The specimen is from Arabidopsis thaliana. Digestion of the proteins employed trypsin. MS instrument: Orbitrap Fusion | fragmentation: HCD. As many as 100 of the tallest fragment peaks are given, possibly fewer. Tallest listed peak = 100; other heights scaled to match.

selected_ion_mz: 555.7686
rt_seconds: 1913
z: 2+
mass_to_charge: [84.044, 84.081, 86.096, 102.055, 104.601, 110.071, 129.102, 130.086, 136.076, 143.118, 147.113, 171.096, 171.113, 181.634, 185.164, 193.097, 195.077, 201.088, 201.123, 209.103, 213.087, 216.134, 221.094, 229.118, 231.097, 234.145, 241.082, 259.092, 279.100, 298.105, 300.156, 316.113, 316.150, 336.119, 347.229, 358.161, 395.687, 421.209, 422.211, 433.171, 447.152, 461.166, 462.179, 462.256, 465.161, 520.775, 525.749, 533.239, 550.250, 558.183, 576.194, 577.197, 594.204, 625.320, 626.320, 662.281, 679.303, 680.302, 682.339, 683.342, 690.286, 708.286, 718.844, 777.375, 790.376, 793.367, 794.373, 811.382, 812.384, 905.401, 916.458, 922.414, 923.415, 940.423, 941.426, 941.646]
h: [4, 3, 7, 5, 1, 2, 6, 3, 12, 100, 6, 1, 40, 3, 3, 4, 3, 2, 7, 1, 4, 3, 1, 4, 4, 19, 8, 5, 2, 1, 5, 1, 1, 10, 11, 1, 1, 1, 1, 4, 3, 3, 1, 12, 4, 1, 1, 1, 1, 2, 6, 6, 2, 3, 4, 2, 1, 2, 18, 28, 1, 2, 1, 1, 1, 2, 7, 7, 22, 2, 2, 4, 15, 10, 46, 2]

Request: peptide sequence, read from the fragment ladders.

Precursor m/z 555.7686, charge 2+, neutral mass 1109.523 Da.

Reading from the C-terminal end, the y series starts at water plus a proton (19.018):
y1 147.113: +128.095 = K
y2 234.145: +87.032 = S
y3 347.229: +113.084 = L/I
y4 462.256: +115.027 = D
y5 625.320: +163.064 = Y
y6 682.339: +57.019 = G
y7 811.382: +129.043 = E
y8 940.423: +129.041 = E
MH+ minus the last y ion: 170.11 = a gap that could be A + V, or G + L/I

b series, read from the N-terminus, starting from a proton (1.007):
b2 171.113: +170.106 = a gap that could be A + V, or G + L/I
b3 300.156: +129.043 = E

Together the steps give <170.106>EEGYDLSK, with each open stretch written as its mass. Leu and Ile weigh the same, so both are written L.

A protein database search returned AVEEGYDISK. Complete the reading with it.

Gap 170.106 -> AV (170.106)
Peptide mass: 1109.524 Da (calculated).

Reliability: 99%
Interpreted peaks: Imm-E-18 84.04, Imm-K-17 84.08, Imm-L/I 86.10, Imm-E 102.06, y1-18 129.10, y1-17 130.09, Imm-Y 136.08, a2 143.12, y1 147.11, b2 171.11, GY-28 internal 193.10, IS internal 201.12, y2-18 216.13, GY internal 221.09, VE internal 229.12, EE-28 internal 231.10, y2 234.15, EE-18 internal 241.08, EE internal 259.09, YD internal 279.10, EEG-18 internal 298.11, b3 300.16, EEG internal 316.11, DIS internal 316.15, GYD internal 336.12, y3 347.23, VEE internal 358.16, y4 462.26, EGYD internal 465.16, y5 625.32, y6 682.34, y7-18 793.37, y7 811.38, y8-18 922.41, y8 940.42